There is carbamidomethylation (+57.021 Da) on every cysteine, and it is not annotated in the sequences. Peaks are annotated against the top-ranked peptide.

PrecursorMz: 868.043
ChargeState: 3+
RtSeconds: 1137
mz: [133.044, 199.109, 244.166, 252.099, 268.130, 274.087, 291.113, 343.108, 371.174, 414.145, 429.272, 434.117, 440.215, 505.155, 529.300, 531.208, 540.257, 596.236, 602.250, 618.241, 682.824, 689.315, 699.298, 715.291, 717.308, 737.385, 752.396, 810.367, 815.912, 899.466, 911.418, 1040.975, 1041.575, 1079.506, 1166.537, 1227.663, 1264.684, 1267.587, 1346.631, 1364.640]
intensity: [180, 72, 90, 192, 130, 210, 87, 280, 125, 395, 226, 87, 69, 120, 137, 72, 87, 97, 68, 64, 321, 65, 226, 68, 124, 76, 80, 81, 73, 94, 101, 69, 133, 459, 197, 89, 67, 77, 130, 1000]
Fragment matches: 133.044: C(cam) immonium, 199.109: int. PT, 540.257: y10++, 596.236: y5, 682.824: y13++, 810.367: y7, 911.418: y8, 1079.506: y10, 1166.537: y11, 1267.587: y12, 1346.631: y13-H2O, 1364.640: y13
Best candidate: ACCARLCCSVPTSPATTICSSDK 90%
Modified residues: only the fixed ones | Theoretical neutral mass: 2601.1114 Da | Backbone bonds with an ion: 7 of 22 | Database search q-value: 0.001 | Neutral mass: 2601.107 Da

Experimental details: Digested with trypsin. Precursors were fragmented using HCD; instrument: Orbitrap Fusion Lumos.